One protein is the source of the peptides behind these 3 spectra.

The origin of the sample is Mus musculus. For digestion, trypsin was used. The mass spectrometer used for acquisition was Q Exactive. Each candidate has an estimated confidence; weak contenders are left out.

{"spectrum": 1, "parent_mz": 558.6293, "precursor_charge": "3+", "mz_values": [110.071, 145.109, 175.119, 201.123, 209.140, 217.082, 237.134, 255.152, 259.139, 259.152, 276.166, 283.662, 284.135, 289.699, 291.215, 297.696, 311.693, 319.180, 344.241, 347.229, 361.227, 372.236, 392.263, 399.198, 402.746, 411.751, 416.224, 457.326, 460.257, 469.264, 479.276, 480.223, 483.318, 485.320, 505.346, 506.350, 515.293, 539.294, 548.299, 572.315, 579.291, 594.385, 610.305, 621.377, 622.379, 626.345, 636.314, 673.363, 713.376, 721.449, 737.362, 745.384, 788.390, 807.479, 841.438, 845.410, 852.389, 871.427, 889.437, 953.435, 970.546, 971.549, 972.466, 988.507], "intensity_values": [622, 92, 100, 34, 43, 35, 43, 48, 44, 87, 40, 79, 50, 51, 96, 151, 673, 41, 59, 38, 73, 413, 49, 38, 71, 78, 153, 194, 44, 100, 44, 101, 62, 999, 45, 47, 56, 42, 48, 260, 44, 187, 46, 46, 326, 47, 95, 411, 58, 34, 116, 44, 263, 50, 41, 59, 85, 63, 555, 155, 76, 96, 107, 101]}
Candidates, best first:
1) (itraq4)-NLLHVTDTGVGM(ox)TR, probability 0.99
Ions assigned: 110.071 -> immonium H; 145.109 -> whole tag; 175.119 -> y1; 201.123 -> internal-VT; 209.140 -> internal-HV-CO; 217.082 -> internal-TD; 237.134 -> internal-HV; 259.139 -> y2-NH3; 259.152 -> b1; 276.166 -> y2; 311.693 -> b4++; 344.241 -> a2; 361.227 -> b5++; 372.236 -> b2; 402.746 -> b6-H2O++; 411.751 -> b6++; 416.224 -> y4-CH4SO; 457.326 -> a3; 460.257 -> b7-H2O++; 469.264 -> b7++; 480.223 -> y4; 485.320 -> b3; 515.293 -> y5-CH4SO; 539.294 -> b9-H2O++; 548.299 -> b9++; 572.315 -> y6-CH4SO; 579.291 -> y5; 594.385 -> a4; 622.379 -> b4; 626.345 -> b11++; 636.314 -> y6; 673.363 -> y7-CH4SO; 721.449 -> b5; 737.362 -> y7; 788.390 -> y8-CH4SO; 852.389 -> y8; 889.437 -> y9-CH4SO; 953.435 -> y9; 988.507 -> y10-CH4SO

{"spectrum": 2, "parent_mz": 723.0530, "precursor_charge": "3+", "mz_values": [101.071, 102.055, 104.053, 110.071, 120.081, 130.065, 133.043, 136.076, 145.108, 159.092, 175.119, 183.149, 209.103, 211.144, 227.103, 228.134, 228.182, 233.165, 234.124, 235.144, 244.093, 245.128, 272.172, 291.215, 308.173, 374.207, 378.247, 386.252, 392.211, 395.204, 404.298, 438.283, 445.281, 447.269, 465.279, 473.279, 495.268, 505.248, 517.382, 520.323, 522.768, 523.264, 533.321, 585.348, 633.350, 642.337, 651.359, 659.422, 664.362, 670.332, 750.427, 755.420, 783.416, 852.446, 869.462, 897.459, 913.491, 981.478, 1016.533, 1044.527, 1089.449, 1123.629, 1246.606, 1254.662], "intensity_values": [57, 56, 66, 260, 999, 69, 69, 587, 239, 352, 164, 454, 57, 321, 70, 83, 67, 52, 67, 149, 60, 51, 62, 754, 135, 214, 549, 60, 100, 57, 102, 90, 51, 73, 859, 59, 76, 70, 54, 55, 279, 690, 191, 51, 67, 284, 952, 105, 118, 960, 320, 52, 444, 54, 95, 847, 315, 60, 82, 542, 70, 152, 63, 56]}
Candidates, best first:
1) (itraq4)-YSQFINFPIYVWSSK(itraq4), probability 0.99
Ions assigned: 101.071 -> immonium Q; 120.081 -> immonium F; 136.076 -> immonium Y; 145.108 -> whole tag; 159.092 -> immonium W; 183.149 -> internal-PI-CO; 211.144 -> internal-PI; 228.134 -> internal-IN; 245.128 -> internal-FP; 291.215 -> y1; 308.173 -> b1; 374.207 -> internal-PIY; 378.247 -> y2; 395.204 -> b2; 447.269 -> y3-H2O; 465.279 -> y3; 473.279 -> internal-PIYV; 495.268 -> a3; 505.248 -> b3-H2O; 523.264 -> b3; 633.350 -> y4-H2O; 642.337 -> a4; 651.359 -> y4; 670.332 -> b4; 750.427 -> y5; 755.420 -> a5; 783.416 -> b5; 869.462 -> a6; 897.459 -> b6; 913.491 -> y6; 1016.533 -> a7; 1044.527 -> b7; 1123.629 -> y8; 1254.662 -> b9

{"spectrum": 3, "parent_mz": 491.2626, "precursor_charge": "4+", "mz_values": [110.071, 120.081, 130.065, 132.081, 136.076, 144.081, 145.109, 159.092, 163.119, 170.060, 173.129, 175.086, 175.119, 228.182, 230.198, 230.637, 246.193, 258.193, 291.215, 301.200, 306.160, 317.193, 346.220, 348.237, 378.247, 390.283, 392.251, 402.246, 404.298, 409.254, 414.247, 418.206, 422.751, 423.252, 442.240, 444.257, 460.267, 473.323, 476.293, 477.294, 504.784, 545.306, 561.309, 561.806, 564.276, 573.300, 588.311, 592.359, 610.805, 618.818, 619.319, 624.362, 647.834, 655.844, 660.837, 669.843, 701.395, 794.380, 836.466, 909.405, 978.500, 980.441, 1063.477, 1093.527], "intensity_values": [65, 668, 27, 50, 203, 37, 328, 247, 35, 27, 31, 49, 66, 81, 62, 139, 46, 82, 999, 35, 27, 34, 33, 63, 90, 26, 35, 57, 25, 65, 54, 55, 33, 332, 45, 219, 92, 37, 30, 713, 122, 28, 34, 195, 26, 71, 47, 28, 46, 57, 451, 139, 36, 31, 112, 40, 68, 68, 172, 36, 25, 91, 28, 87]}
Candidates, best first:
1) (itraq4)-IADEK(itraq4)YNDTFWK(itraq4), probability 0.99
Ions assigned: 120.081 -> immonium F; 136.076 -> immonium Y; 145.109 -> whole tag; 159.092 -> immonium W; 230.198 -> a1; 230.637 -> y2-NH3++; 258.193 -> b1; 291.215 -> y1; 402.246 -> internal-EK(itraq4); 414.247 -> b5-H2O++; 423.252 -> b5++; 444.257 -> b3; 460.267 -> y2-NH3; 477.294 -> y2; 504.784 -> b6++; 545.306 -> a4; 561.806 -> b7++; 573.300 -> b4; 588.311 -> internal-ADEK(itraq4); 610.805 -> b8-NH3++; 619.319 -> b8++; 624.362 -> y3; 660.837 -> b9-H2O++; 669.843 -> b9++

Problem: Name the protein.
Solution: Endoplasmin (Hsp90b1, P08113).

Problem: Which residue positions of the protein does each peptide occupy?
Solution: NLLHVTDTGVGMTR (143-156), YSQFINFPIYVWSSK (271-285), IADEKYNDTFWK (475-486).

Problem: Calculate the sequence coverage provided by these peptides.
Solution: That is 41 of 802 residues, so 5%.